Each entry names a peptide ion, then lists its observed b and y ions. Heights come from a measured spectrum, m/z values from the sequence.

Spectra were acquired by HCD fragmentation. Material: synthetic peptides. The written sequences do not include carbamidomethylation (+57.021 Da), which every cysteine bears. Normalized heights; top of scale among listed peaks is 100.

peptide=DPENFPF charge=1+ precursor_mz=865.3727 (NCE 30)
166.0863 5 y1
213.0870 23 b2
263.1390 92 y2
342.1296 48 b3
410.2074 18 y3
456.1725 100 b4
603.2409 82 b5

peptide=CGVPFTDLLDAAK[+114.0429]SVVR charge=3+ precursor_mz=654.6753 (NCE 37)
175.1190 30 y1
218.0594 95 b2
274.1874 10 y2
317.1278 84 b3
373.2558 6 y3
387.2350 2 y6^2+
414.1806 4 b4
422.7536 2 y7^2+
460.2878 35 y4
561.2490 3 b5
701.3884 2 y12^2+
702.4257 30 y5
777.3236 11 b7
823.4490 9 y14^2+
844.4999 55 y7
890.4077 6 b8
959.5269 100 y8
1072.6110 51 y9
1185.6949 19 y10
1300.7219 15 y11
1401.7697 27 y12
1548.8380 4 y13

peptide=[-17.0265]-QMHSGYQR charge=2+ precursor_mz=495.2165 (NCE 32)
175.1190 15 y1
243.0798 2 b2
303.1775 7 y2
374.1803 50 y6^2+
380.1387 40 b3
439.7005 3 y7^2+
466.2408 7 y3
467.1707 14 b4
523.2623 44 y4
524.1922 5 b5
610.2944 100 y5
687.2555 6 b6
747.3533 10 y6
815.3141 3 b7

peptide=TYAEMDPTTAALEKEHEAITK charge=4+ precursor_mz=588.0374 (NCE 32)
147.1128 25 y1
248.1605 32 y2
265.1183 71 b2
336.1554 15 b3
349.6952 2 y6^2+
361.2445 8 y3
423.5663 3 y11^3+
432.2816 11 y4
447.2454 3 y12^3+
465.1980 13 b4
478.2640 8 y8^2+
480.9279 7 y13^3+
542.7853 9 y9^2+
546.9614 48 y15^3+
561.3243 10 y5
585.3037 6 y16^3+
596.2385 3 b5
599.3273 18 y10^2+
634.8459 39 y11^2+
670.3644 40 y12^2+
698.3832 15 y6
711.2654 15 b6
720.8883 60 y13^2+
771.4121 29 y14^2+
819.9385 100 y15^2+
827.4258 13 y7
877.4520 35 y16^2+
942.9722 30 y17^2+
955.5208 11 y8
1084.5634 11 y9
1197.6473 6 y10
1268.6844 5 y11
1339.7216 2 y12

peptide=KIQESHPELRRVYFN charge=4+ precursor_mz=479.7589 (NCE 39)
133.0608 29 y1
242.1863 4 b2
280.1292 4 y2
370.2449 5 b3
444.2387 4 y10^3+
484.2773 29 y7^2+
499.2875 3 b4
548.7985 5 y8^2+
586.3195 6 b5
597.3250 100 y9^2+
665.8544 9 y10^2+
698.3621 2 y5
709.3704 19 y11^2+
773.8917 28 y12^2+
837.9210 18 y13^2+
967.5472 2 y7
1062.5579 3 b9

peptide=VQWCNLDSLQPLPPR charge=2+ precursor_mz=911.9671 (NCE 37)
175.1190 26 y1
228.1343 54 b2
272.1717 11 y2
369.2245 100 y3
414.2136 8 b3
482.3085 3 y4
574.2442 9 b4
579.3613 70 y5
707.4199 20 y6
820.5040 10 y7
907.5359 57 y8
1022.5629 45 y9
1135.6470 19 y10
1249.6899 32 y11
1409.7206 27 y12
1595.7999 15 y13

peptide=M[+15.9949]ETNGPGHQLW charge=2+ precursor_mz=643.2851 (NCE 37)
205.0972 100 y1
277.0853 89 b2
318.1812 14 y2
378.1329 20 b3
420.6689 13 b8^2+
583.2987 13 y4
737.3729 25 y6
794.3944 24 y7
840.3305 18 b8
908.4373 13 y8
1009.4850 10 y9

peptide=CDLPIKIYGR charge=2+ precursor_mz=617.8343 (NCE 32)
175.1190 20 y1
232.1404 4 y2
276.0649 73 b2
318.6950 3 y5^2+
389.1489 24 b3
395.2037 17 y3
423.7634 37 y7^2+
480.3055 37 y8^2+
486.2017 4 b4
508.2878 20 y4
537.8190 3 y9^2+
636.3828 27 y5
749.4669 13 y6
840.4648 3 b7
846.5196 100 y7
959.6036 8 y8
1074.6306 2 y9

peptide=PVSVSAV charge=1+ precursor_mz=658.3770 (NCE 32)
118.0863 3 y1
189.1234 6 y2
197.1284 52 b2
276.1554 17 y3
284.1605 100 b3
375.2238 3 y4
383.2289 24 b4
462.2558 5 y5
470.2609 17 b5
541.2980 10 b6

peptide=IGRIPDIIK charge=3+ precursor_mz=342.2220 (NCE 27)
147.1128 20 y1
260.1969 10 y2
293.1840 3 y5^2+
326.6925 4 b6^2+
327.2139 7 b3
373.2809 7 y3
427.7766 2 y7^2+
440.2980 4 b4
456.2873 100 y8^2+
488.3079 4 y4
585.3607 4 y5
652.3777 36 b6
765.4617 17 b7

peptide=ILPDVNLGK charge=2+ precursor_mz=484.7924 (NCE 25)
227.1754 20 b2
371.7083 100 y7^2+
428.2504 4 y8^2+
530.3297 3 y5
645.3566 3 y6
742.4094 70 y7

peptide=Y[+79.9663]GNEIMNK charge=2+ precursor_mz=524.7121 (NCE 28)
147.1128 34 y1
261.1557 72 y2
301.0584 17 b2
374.6866 3 y6^2+
392.1962 100 y3
415.1013 21 b3
505.2803 52 y4
544.1439 56 b4
634.3229 31 y5
657.2280 10 b5
748.3658 25 y6
805.3873 30 y7

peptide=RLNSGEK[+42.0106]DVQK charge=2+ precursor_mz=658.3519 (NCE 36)
147.1128 11 y1
275.1714 7 y2
374.2398 7 y3
384.2354 4 b3
414.2221 3 b7^2+
471.2674 3 b4
471.7356 3 b8^2+
489.2667 2 y4
528.2889 2 b5
657.3315 20 b6
659.3723 1 y5
827.4370 9 b7
942.4639 100 b8
1041.5323 20 b9
1169.5909 10 b10

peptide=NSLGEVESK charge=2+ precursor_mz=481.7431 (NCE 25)
147.1128 2 y1
202.0822 31 b2
234.1448 11 y2
315.1663 18 b3
363.1874 5 y3
372.1878 1 b4
381.2056 4 y7^2+
424.7216 4 y8^2+
462.2558 10 y4
591.2985 6 y5
648.3199 100 y6
761.4039 53 y7
848.4360 8 y8